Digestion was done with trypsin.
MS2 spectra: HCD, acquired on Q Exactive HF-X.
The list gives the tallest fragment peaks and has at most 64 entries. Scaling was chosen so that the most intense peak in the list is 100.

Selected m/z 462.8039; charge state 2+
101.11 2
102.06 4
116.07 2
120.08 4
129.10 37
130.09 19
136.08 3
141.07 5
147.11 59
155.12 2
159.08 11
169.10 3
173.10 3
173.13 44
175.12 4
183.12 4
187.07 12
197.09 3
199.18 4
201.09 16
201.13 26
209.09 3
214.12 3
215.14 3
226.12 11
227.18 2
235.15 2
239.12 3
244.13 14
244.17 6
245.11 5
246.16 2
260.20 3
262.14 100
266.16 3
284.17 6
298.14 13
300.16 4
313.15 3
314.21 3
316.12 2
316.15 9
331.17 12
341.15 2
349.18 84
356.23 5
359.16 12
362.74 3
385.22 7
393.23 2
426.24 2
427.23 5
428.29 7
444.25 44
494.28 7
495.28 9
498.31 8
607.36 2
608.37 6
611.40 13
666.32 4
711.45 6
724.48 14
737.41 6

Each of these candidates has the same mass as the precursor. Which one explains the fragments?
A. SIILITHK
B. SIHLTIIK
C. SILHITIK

(A)

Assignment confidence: firm
Ions assigned:
ion	m/z
imm K	101.11
y1-18	129.10
y1-17	130.09
y1	147.11
a2	173.13
b2-18	183.12
b2	201.13
y2-18	266.16
y2	284.17
b3	314.21
y6(2+)	362.74
y3	385.22
y4	498.31
y5	611.40
y6	724.48
Apparently also in the isolation window: GEEITFAR/2 at m/z 461.74, with y1 175.12, b2 187.07, y2 246.16, b3 316.12, y3 393.23, y4 494.28, y5 607.36